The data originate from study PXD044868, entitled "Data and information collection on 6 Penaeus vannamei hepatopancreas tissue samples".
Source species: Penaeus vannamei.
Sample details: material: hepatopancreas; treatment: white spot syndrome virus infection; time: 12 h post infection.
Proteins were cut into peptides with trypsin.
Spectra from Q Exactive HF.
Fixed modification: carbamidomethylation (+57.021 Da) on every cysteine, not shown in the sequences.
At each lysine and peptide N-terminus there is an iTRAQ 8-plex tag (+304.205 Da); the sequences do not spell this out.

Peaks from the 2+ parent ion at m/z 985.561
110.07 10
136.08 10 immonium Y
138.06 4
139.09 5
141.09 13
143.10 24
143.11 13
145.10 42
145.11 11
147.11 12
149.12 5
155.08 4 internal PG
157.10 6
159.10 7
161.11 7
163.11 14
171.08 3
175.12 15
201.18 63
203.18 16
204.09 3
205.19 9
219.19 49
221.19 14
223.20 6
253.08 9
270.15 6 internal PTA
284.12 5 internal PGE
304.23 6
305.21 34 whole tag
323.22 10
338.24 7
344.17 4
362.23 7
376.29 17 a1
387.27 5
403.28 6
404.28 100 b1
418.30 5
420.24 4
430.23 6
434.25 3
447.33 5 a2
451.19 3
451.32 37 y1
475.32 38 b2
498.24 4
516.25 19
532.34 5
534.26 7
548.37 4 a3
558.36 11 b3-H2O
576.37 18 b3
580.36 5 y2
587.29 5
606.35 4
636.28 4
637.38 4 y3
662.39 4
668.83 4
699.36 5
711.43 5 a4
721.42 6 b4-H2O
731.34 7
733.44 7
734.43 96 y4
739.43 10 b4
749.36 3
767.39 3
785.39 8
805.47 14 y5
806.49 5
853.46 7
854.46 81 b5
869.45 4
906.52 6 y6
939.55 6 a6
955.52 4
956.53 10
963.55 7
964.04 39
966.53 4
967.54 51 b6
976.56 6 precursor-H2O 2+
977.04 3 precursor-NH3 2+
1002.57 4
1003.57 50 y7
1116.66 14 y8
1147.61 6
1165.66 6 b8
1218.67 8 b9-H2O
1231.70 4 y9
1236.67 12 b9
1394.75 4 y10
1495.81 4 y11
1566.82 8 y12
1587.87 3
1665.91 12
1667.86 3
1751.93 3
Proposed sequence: VATYDLPTAPGEK (confidence 0.99)
Mods: only the fixed ones | Cleavages seen: 12 of 12 | From protein: Valine--tRNA ligase (C7M84_003401, A0A423TN50) | Protein positions: 67-79 | Taxon: Penaeus vannamei | Order not fixed by the main ion series: none